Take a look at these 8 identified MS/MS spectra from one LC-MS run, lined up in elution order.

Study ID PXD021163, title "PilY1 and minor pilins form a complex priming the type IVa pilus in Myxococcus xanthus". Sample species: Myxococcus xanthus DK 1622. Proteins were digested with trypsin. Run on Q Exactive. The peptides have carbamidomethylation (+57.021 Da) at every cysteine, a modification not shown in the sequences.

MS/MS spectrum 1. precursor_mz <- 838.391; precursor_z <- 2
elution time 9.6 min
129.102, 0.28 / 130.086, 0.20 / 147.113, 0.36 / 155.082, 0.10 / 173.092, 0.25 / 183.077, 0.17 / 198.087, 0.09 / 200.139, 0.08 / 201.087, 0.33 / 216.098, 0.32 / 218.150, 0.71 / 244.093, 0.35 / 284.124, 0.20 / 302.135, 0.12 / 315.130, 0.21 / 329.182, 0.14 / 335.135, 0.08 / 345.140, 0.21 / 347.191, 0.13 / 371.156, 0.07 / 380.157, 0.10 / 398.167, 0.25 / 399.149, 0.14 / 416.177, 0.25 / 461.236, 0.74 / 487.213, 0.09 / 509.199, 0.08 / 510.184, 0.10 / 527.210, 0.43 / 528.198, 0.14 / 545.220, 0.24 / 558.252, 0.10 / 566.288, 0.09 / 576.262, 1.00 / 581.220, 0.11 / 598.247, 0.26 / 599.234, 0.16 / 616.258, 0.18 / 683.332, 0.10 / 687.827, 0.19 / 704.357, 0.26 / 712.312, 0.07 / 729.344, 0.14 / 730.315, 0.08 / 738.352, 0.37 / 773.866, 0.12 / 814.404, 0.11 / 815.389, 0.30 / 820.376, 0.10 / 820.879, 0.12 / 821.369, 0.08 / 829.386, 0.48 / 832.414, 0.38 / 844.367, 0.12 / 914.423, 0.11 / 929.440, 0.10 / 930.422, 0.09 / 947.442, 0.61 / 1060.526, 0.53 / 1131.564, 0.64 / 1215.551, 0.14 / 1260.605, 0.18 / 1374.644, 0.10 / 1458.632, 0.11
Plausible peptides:
- EATNEALDQKN(deam)NEAK (98%)
PTMs: deamidation on N11
Share of listed intensity explained: 92%
Backbone bonds with an ion: 14 of 14
Protein's organism: Myxococcus xanthus
Order taken from the database: none
Peak identities:
576.262  y5
461.236  y4
218.150  y2
1131.564  y10
947.442  y8
1060.526  y9
829.386  prec-H2O^2+
527.210  b5-H2O
832.414  y7
738.352  y13^2+
147.113  y1
244.093  internal NE
201.087  b2
216.098  internal TN
815.389  y7-NH3
129.102  y1-H2O
598.247  b6-H2O
704.357  y6
173.092  a2
416.177  b4
398.167  b4-H2O
545.220  b5
315.130  internal NEA
345.140  internal TNE
284.124  b3-H2O
130.086  y1-NH3
687.827  y12^2+
1260.605  y11
616.258  b6
183.077  b2-H2O
599.234  b6-NH3
399.149  b4-NH3
528.198  b5-NH3
729.344  b7
329.182  y3-H2O
1215.551  b11
347.191  y3
773.866  y14^2+
302.135  b3
844.367  b8
1458.632  b13
814.404  y7-H2O
1374.644  y12
558.252  y5-H2O
929.440  y8-H2O
487.213  internal DQKN(deam)
930.422  y8-NH3
566.288  y10^2+
198.087  internal TN-H2O
200.139  y2-H2O
712.312  b7-NH3

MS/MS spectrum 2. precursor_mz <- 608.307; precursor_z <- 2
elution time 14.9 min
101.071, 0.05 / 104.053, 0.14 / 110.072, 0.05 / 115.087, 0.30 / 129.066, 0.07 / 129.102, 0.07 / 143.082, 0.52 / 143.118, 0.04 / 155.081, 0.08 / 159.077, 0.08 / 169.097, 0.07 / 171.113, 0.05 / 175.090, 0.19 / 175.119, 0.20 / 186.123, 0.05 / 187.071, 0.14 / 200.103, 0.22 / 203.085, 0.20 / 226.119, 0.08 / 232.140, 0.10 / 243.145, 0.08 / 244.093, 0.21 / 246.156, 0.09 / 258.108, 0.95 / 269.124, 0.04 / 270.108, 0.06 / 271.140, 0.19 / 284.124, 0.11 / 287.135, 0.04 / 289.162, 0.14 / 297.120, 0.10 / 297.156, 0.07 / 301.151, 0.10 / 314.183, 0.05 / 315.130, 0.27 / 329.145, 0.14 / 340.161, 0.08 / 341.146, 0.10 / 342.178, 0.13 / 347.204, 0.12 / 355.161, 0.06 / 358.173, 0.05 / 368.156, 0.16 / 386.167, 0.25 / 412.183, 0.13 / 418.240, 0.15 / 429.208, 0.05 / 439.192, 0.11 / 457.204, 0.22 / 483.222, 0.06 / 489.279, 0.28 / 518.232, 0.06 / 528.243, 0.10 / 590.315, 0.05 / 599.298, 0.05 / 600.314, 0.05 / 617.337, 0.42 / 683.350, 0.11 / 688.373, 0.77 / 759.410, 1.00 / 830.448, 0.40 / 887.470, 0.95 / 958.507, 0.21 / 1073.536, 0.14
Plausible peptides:
- AADAGAAAQAATAR (99%)
PTMs: none
Share of listed intensity explained: 79%
Backbone bonds with an ion: 12 of 13
Protein's organism: Myxococcus xanthus
Order taken from the database: none
Peak identities:
759.410  y8
258.108  b3
887.470  y10
688.373  y7
143.082  b2
617.337  y6
830.448  y9
115.087  a2
489.279  y5
315.130  internal ADAG
386.167  b5
200.103  internal AQ
457.204  b6
244.093  internal DAG
958.507  y11
175.119  y1
271.140  internal AAQ
368.156  b5-H2O
418.240  y4
1073.536  y12
187.071  internal AD
329.145  b4
342.178  internal AAAQ
347.204  y3
439.192  b6-H2O
528.243  b7
301.151  a4
246.156  y2
159.077  internal AD-CO
129.066  internal AG
429.208  a6
600.314  y6-NH3
101.071  imm. Q
599.298  prec-H2O^2+
358.173  a5

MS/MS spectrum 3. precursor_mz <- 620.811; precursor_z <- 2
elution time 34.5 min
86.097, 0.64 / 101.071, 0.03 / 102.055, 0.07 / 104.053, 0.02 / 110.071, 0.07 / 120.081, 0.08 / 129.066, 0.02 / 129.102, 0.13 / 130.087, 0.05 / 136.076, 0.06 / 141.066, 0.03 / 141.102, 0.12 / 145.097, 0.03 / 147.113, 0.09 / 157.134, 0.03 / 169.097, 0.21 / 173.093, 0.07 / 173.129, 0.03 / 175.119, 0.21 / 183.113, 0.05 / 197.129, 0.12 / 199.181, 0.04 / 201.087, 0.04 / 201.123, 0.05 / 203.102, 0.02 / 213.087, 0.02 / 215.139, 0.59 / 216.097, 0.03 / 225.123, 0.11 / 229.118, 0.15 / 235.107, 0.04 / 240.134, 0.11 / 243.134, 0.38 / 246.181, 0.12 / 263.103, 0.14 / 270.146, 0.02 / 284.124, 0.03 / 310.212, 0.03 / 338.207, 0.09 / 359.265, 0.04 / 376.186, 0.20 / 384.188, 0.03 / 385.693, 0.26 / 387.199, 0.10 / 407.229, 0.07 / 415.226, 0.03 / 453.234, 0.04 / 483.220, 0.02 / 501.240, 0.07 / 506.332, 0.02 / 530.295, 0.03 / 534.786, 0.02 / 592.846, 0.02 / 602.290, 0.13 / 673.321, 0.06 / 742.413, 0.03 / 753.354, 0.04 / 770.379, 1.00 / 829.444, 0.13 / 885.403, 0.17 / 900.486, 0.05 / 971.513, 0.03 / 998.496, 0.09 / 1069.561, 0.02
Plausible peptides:
- ELLDPATNPN(deam)R (98%)
PTMs: deamidation on N10
Share of listed intensity explained: 70%
Backbone bonds with an ion: 8 of 10
Protein's organism: Myxococcus xanthus
Order taken from the database: E1-L2, P9-N10
Peak identities:
770.379  y7
86.097  imm. L/I
215.139  a2
243.134  b2
385.693  y7^2+
169.097  internal PA
175.119  y1
885.403  y8
229.118  internal LD
602.290  y5
141.102  internal PA-CO
225.123  b2-H2O
387.199  y3
338.207  b3-H2O
998.496  y9
501.240  y4
173.093  internal AT
102.055  a1
673.321  y6
201.123  internal LD-CO
753.354  y7-NH3
453.234  b4-H2O
216.097  internal TN
145.097  internal AT-CO
384.188  internal PATN
284.124  internal DPA
213.087  internal DP
270.146  internal PAT

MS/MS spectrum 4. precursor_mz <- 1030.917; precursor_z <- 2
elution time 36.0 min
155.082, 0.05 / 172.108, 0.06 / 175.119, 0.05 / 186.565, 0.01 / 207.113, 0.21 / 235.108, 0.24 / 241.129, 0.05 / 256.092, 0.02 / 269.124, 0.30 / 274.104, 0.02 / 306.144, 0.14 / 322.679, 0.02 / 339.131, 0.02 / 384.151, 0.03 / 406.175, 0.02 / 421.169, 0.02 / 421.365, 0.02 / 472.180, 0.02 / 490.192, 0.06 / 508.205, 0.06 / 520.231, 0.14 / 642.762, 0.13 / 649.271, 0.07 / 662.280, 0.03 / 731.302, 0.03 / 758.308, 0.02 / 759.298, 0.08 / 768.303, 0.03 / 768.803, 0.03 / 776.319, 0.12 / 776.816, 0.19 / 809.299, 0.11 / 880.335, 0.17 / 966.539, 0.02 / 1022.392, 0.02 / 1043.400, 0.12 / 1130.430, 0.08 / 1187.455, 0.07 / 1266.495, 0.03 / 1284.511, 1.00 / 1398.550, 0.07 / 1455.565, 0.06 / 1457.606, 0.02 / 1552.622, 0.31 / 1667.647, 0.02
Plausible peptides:
- SFASDPGNPGSYACEGCQR via the M+1 peak (99%)
PTMs: only the fixed ones
Share of listed intensity explained: 93%
Backbone bonds with an ion: 15 of 18
Protein's organism: Myxococcus xanthus
Order taken from the database: S1-F2, G16-Q18
Peak identities:
1284.511  y11
1552.622  y14
269.124  internal PGN
235.108  b2
207.113  a2
776.816  y14^2+
880.335  y7
520.231  y4
306.144  b3
642.762  y11^2+
1043.400  y8
776.319  b8
809.299  y6
1130.430  y9
759.298  b8-NH3
1187.455  y10
649.271  y5
1398.550  y12
490.192  b5-H2O
1455.565  y13
508.205  b5
155.082  internal PG
175.119  y1
768.803  y14-NH3^2+ iso1
384.151  internal DPGN
768.303  y14-NH3^2+
1266.495  y11-H2O
662.280  b7
421.169  internal FASD
1667.647  y15
274.104  internal ASD
758.308  b8-H2O
256.092  internal ASD-H2O

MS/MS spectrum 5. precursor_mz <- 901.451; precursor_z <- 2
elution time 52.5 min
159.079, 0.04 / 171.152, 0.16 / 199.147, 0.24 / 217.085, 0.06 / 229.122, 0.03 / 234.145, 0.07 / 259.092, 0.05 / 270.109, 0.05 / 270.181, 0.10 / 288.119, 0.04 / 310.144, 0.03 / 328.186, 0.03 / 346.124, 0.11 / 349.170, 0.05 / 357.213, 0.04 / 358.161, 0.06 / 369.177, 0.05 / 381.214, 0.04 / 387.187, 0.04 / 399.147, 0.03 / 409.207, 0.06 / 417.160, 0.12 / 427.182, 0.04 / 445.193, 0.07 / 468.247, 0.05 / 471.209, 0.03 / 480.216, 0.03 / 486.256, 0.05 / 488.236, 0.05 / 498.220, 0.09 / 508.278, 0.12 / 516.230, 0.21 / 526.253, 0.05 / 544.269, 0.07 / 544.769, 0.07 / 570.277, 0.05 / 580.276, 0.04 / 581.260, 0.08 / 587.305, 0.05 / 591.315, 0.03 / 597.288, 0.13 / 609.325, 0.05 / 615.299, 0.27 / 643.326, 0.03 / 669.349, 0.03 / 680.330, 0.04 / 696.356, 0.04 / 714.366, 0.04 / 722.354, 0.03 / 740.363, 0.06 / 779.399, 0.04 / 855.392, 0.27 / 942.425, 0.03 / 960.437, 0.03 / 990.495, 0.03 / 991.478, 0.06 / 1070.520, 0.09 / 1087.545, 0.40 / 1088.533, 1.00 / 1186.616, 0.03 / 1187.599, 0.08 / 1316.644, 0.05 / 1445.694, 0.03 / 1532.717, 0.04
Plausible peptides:
- VVASEEVPPDVVTMN(deam)SK (99%)
PTMs: deamidation on N15
Share of listed intensity explained: 66%
Backbone bonds with an ion: 13 of 16
Protein's organism: Myxococcus xanthus
Order taken from the database: P9-D10, S16-K17
Peak identities:
1088.533  y10
615.299  b6
199.147  b2
171.152  a2
597.288  b6-H2O
508.278  internal PPDVV
417.160  internal ASEE
346.124  internal SEE
270.181  b3
1070.520  y10-H2O
1187.599  y11
581.260  y5
445.193  internal SEEV
234.145  y2
544.769  y10^2+
358.161  internal EEV
409.207  internal VPPD
991.478  y9
587.305  a6
270.109  internal ASE-H2O
1316.644  y12
609.325  internal PPDVVT
486.256  b5
468.247  b5-H2O
259.092  internal EE
349.170  y3
714.366  b7
387.187  internal VASE
680.330  y6
357.213  b4
779.399  y7
696.356  b7-H2O
288.119  internal ASE
1532.717  y14
480.216  y4
1445.694  y13

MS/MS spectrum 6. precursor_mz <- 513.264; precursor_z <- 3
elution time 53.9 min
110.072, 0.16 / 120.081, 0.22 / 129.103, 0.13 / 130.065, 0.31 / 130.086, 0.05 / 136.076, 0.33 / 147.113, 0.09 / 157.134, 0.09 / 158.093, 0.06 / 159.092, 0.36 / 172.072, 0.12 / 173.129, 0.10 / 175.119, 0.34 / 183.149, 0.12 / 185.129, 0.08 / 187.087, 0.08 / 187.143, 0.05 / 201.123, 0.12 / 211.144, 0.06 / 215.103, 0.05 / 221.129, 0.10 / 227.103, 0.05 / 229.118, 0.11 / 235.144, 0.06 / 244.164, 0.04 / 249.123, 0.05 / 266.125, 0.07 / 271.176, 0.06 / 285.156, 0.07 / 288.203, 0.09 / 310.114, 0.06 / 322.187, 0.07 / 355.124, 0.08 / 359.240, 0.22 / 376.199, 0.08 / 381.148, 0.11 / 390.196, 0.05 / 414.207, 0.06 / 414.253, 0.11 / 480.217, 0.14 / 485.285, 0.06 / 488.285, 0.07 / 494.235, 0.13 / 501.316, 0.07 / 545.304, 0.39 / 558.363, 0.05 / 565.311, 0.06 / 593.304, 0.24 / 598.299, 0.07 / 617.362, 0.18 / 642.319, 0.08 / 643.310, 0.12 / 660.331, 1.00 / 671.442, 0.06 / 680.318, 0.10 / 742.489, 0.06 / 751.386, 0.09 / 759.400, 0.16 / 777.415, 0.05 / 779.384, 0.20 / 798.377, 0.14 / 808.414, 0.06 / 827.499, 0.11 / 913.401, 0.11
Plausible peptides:
- VDGHALWVN(deam)GEALR (99%)
PTMs: deamidation on N9
Share of listed intensity explained: 52%
Backbone bonds with an ion: 10 of 13
Protein's organism: Myxococcus xanthus
Order taken from the database: V1-D2, G3-A5
Peak identities:
660.331  y6
545.304  y5
159.092  imm. W
175.119  y1
593.304  b6
359.240  y3
779.384  b7
759.400  y7
110.072  imm. H
480.217  b5
643.310  y6-NH3
157.134  internal AL-CO
751.386  a7
288.203  y2
642.319  y6-H2O
185.129  internal AL
488.285  y4
266.125  internal GHA
322.187  internal HAL
565.311  a6
158.093  y1-NH3
310.114  internal DGH
271.176  y2-NH3
215.103  b2
390.196  b7^2+

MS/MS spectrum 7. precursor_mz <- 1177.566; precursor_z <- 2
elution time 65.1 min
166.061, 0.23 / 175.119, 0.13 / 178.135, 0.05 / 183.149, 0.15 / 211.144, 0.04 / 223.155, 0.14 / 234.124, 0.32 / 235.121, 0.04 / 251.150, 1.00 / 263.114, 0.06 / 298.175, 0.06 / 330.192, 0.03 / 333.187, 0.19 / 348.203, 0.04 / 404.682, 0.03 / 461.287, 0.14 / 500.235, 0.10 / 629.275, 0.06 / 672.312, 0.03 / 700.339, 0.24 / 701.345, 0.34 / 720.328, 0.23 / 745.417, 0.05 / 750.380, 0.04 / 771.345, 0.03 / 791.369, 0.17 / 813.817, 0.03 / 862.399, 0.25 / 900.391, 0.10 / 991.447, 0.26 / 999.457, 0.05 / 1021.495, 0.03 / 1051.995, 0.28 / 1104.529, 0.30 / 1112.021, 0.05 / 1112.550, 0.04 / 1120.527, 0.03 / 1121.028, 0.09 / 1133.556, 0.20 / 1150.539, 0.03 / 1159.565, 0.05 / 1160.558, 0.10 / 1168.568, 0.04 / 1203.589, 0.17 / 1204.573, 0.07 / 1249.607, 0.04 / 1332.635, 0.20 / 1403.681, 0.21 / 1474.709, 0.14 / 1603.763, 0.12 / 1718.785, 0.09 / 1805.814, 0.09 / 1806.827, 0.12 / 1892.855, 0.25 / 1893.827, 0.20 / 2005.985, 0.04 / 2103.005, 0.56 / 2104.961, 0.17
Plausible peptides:
- LHPISSDEAAEVLEAAGNTDASR via the M+1 peak (99%)
PTMs: none
Share of listed intensity explained: 64%
Backbone bonds with an ion: 18 of 22
Protein's organism: Myxococcus xanthus
Order taken from the database: G17-D20, A21-S22
Peak identities:
251.150  b2
1104.529  y11
1051.995  y21^2+
991.447  y10
862.399  y9
1892.855  y19
720.328  y7
1403.681  y14
1332.635  y13
333.187  y3
1203.589  y12
791.369  y8
183.149  internal PI-CO
223.155  a2
1474.709  y15
461.287  b4
175.119  y1
1603.763  y16
1806.827  y18 iso1
500.235  internal PISSD
1805.814  y18
1121.028  y22^2+ iso1
1718.785  y17
298.175  internal PIS
629.275  internal PISSDE
1112.021  y22-NH3^2+
1249.607  b12
235.121  internal HP
211.144  internal PI
348.203  b3
750.380  b7
1150.539  b11
1120.527  y22^2+
1021.495  b10
330.192  b3-H2O

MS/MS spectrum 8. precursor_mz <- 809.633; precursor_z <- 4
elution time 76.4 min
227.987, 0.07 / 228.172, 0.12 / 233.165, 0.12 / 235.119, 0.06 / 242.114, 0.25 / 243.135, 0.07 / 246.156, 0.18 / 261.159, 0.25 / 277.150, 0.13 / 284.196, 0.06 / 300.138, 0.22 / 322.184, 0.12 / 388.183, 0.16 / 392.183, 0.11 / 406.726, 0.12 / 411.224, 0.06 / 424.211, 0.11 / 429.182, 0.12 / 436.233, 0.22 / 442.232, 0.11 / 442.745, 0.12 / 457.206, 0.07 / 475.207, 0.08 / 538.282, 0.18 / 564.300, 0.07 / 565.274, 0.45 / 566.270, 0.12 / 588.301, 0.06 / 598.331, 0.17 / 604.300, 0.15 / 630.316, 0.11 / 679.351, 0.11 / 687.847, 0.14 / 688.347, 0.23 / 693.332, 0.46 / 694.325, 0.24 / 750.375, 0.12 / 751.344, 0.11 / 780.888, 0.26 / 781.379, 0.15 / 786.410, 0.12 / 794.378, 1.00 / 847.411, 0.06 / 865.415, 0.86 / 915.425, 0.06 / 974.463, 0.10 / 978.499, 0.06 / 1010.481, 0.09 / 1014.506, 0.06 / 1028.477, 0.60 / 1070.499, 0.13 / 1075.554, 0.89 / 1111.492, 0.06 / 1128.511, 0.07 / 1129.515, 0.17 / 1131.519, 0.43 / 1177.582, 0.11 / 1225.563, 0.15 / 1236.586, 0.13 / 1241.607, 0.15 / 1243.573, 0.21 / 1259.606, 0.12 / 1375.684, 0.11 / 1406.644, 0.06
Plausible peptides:
- STAQSLLDYVPHGATTEGYGGTYATQENFR via the M+1 peak (90%)
PTMs: none
Share of listed intensity explained: 46%
Backbone bonds with an ion: 14 of 29
Protein's organism: Myxococcus xanthus
Order taken from the database: S1-Q4, L7-Y9, V10-G18, F29-R30
Peak identities:
794.378  y6
865.415  y7
1028.477  y8
693.332  y5
565.274  y4
242.114  b3-H2O
436.233  y3
1243.573  y11
1129.515  y9
388.183  b4
1225.563  y11-H2O
322.184  y2
424.211  y7-H2O^2+
392.183  internal LDY
1010.481  y8-H2O
475.207  b5
1128.511  y21^2+
457.206  b5-H2O
588.301  b6
1406.644  y12
235.119  internal PH
847.411  y7-H2O